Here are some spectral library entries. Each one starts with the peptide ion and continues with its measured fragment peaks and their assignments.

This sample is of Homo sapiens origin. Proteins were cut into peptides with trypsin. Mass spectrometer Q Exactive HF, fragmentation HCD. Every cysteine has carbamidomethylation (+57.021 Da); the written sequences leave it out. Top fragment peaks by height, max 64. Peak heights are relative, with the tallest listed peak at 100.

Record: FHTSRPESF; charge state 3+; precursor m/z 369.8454
{103.055, 6.2}
{110.072, 28.6} immonium H
{112.087, 1.3} immonium R-NH3
{115.087, 1.7}
{120.081, 100.0} immonium F
{129.102, 3.5}
{130.087, 2.9}
{131.050, 1.5}
{136.076, 2.5}
{147.113, 4.4}
{156.077, 3.8}
{166.061, 8.9}
{166.086, 15.6} y1
{172.076, 1.9}
{173.129, 1.6}
{175.119, 7.1}
{195.088, 5.7}
{201.123, 1.7}
{212.119, 4.3}
{227.103, 1.4} internal-PE
{235.108, 1.3} y2-H2O
{237.124, 1.5}
{239.114, 2.3} internal-HT
{241.627, 1.6}
{253.119, 1.7} y2
{257.140, 7.7} a2
{266.126, 2.5}
{268.108, 9.3}
{285.135, 25.1} b2
{306.157, 1.8} b5-H2O 2+
{315.161, 2.0} b5 2+
{331.674, 1.2}
{339.186, 1.9}
{340.678, 1.9}
{345.189, 4.0} internal-TSR
{345.669, 4.3}
{354.675, 5.0}
{361.183, 1.9}
{366.182, 2.8}
{375.189, 4.0}
{380.180, 2.4}
{384.192, 2.6}
{389.185, 3.7}
{398.190, 2.8}
{405.207, 1.8}
{419.204, 3.5} b7-H2O 2+
{428.210, 2.6} b7 2+
{448.722, 1.7}
{470.237, 1.4} internal-SRPE
{543.289, 3.4}
{553.274, 1.7}
{571.284, 7.5}
{612.312, 2.9}
{630.321, 7.2}
{640.306, 6.0}
{643.354, 3.2}
{658.317, 6.0}
Match confidence: very likely, 95%

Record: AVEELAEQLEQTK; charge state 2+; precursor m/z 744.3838
{101.072, 4.9} immonium Q
{102.056, 10.6} immonium E
{104.053, 17.9}
{110.072, 29.0}
{120.081, 7.3}
{129.103, 16.3} y1-H2O
{130.086, 5.9} y1-NH3
{136.076, 8.5}
{143.118, 100.0} a2
{147.113, 10.2} y1
{155.081, 5.2}
{156.077, 30.7}
{171.113, 92.7} b2
{175.119, 25.2}
{197.129, 5.7}
{201.087, 8.5} internal-AE
{210.736, 9.7}
{210.748, 20.8}
{215.139, 7.7} internal-EL-CO
{229.118, 9.1} internal-VE
{231.099, 6.6} internal-EE-CO
{235.119, 19.3}
{240.098, 8.9} internal-EQ-H2O
{241.082, 20.1} internal-EE-H2O
{243.134, 9.3} internal-EL
{244.166, 5.0}
{248.161, 22.9} y2
{258.108, 7.4} internal-EQ
{259.093, 42.8} internal-EE
{279.134, 22.6}
{290.146, 17.5}
{296.161, 5.0}
{300.155, 23.6} b3
{304.214, 7.7}
{329.147, 7.9} internal-AEQ
{354.167, 28.8} internal-EEL-H2O
{358.159, 5.6} internal-VEE
{358.208, 14.4} y3-H2O
{359.193, 16.4} y3-NH3
{371.193, 15.3} internal-EQL
{372.176, 21.6} internal-EEL
{376.221, 17.5} y3
{425.205, 5.3}
{429.199, 10.0} b4
{442.229, 7.1} internal-LAEQ
{487.250, 9.7} y4-H2O
{505.262, 28.2} y4
{542.283, 5.9} b5
{566.665, 5.5}
{618.345, 29.4} y5
{631.190, 10.3}
{688.225, 6.0}
{728.395, 6.7} y6-H2O
{729.380, 8.0} y6-NH3
{746.402, 21.7} y6
{781.019, 5.3}
{857.428, 7.9}
{875.446, 40.2} y7
{946.486, 67.7} y8
{1042.549, 5.4} y9-NH3
{1059.573, 35.8} y9
{1080.516, 5.5}
{1188.613, 9.4} y10
{1317.655, 8.4} y11
Match confidence: near certain, 99%